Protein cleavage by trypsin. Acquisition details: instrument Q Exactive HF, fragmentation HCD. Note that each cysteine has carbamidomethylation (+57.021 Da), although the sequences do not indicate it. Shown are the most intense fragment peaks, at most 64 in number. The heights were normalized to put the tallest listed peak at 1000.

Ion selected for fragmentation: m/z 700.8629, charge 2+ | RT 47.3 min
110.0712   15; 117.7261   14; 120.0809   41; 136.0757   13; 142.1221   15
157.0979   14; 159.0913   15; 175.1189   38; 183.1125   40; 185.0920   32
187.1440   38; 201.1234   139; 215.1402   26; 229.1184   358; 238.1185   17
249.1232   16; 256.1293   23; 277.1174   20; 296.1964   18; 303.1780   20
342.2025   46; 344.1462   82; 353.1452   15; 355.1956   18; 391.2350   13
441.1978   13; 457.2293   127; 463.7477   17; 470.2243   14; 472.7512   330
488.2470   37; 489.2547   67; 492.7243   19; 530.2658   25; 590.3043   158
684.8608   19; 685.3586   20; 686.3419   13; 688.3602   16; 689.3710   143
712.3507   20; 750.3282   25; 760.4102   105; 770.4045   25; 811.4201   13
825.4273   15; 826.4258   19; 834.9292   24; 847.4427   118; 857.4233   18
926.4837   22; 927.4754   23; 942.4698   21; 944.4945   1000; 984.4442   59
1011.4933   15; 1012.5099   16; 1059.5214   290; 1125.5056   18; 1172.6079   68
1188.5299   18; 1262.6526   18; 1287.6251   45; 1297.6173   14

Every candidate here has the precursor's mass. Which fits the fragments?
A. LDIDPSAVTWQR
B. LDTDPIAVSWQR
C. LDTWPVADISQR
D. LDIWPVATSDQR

A.

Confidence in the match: 99%
Peak labels: 157.10 -> int(PS-CO), 159.09 -> W immonium, 175.12 -> y1, 185.09 -> int(PS), 201.12 -> a2, 229.12 -> b2, 238.12 -> int(PSA-H2O), 256.13 -> int(PSA), 303.18 -> y2, 342.20 -> b3, 344.15 -> int(DID), 355.20 -> int(PSAV), 441.20 -> int(DIDP), 457.23 -> b4, 463.75 -> y8-H2O^2, 472.75 -> y8^2, 489.25 -> y3, 530.27 -> y9^2, 590.30 -> y4, 689.37 -> y5, 712.35 -> b7, 760.41 -> y6, 811.42 -> b8, 847.44 -> y7, 926.48 -> y8-H2O, 927.48 -> y8-NH3, 944.49 -> y8, 1059.52 -> y9, 1172.61 -> y10, 1287.63 -> y11